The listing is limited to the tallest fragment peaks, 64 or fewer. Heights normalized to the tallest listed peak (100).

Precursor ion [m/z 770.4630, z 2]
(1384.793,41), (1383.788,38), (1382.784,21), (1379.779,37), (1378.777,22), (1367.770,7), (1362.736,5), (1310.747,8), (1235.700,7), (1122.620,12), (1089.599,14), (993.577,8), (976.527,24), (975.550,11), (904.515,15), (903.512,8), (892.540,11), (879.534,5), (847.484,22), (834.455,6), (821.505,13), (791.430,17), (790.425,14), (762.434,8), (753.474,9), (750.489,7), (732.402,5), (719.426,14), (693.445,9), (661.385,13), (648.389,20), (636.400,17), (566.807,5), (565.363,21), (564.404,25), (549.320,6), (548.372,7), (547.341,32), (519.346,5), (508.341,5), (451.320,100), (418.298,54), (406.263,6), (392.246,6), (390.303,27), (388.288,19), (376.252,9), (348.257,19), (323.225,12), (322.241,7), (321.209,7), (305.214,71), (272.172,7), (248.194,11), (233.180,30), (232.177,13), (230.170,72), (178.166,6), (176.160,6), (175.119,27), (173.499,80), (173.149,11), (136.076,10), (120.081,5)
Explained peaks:
m/z 451.320: y1 +K[+304.2071]
m/z 564.404: y2 +L
m/z 693.445: y3 +E
m/z 821.505: y4 +Q
m/z 892.540: y5 +A
m/z 418.298: b1 +[+304.2071]-L
m/z 547.341: b2 +E
m/z 648.389: b3 +T
m/z 719.426: b4 +A
m/z 847.484: b5 +Q
m/z 976.527: b6 +E
m/z 390.303: a1
m/z 519.346: a2
m/z 305.214: tag ion
Putative IDs:
  [+304.2071]-LETAQELK[+304.2071] - 99%
Chemical formula: C56[13C]14H120N12[15N]4O21
Theoretical neutral mass: 1538.9165 Da
Bond coverage: 7 of 7
Neutral mass: 1538.911 Da

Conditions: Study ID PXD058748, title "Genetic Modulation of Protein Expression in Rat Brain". The specimen is from Rattus norvegicus. Recorded for this sample: material: whole brain. Digestion enzyme: trypsin. For these measurements the instrument was Orbitrap Fusion and fragmentation was done by HCD.